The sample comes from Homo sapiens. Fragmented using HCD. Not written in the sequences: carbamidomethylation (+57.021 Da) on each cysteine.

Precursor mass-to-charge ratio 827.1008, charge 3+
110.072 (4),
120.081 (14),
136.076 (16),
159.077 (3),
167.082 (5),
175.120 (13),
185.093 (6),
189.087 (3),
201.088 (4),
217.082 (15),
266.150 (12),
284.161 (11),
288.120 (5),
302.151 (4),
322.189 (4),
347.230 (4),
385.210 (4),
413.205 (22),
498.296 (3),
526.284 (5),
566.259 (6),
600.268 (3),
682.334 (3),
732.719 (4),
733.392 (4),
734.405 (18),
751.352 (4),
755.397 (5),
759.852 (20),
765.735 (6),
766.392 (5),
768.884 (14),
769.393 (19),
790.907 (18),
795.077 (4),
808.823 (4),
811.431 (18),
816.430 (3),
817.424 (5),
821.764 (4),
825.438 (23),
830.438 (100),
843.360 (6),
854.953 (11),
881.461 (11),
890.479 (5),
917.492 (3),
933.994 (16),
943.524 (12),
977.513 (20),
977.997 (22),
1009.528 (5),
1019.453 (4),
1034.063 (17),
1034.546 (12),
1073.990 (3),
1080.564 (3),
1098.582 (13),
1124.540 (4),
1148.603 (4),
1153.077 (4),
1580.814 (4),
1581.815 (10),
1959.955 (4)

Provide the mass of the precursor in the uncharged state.
Subtract 1.00728 from the m/z and multiply the result by 3: 2478.281 Da.

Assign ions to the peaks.
- 110.072: imm. H
- 159.077: int. SA
- 167.082: b2-H2O
- 175.120: y1
- 185.093: b2
- 189.087: int. TS
- 266.150: b3-H2O
- 284.161: b3
- 385.210: a4
- 413.205: b4
- 498.296: a5
- 526.284: b5
- 682.334: b7-H2O
- 732.719: y21 3+
- 733.392: y7
- 765.735: y22 3+
- 768.884: b15 2+
- 790.907: y15 2+
- 816.430: b16-H2O 2+
- 825.438: b16 2+
- 830.438: y8
- 854.953: y16 2+
- 881.461: b9-H2O
- 890.479: y17 2+
- 933.994: y18 2+
- 943.524: y9
- 977.513: y19 2+
- 1034.063: y20 2+
- 1080.564: y10
- 1098.582: y21 2+
- 1153.077: b23 2+
- 1580.814: y15

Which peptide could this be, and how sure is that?
PSVELSSAKPSQTSHLPTSLAADR
Confidence: confident
Alternative assignments: none in contention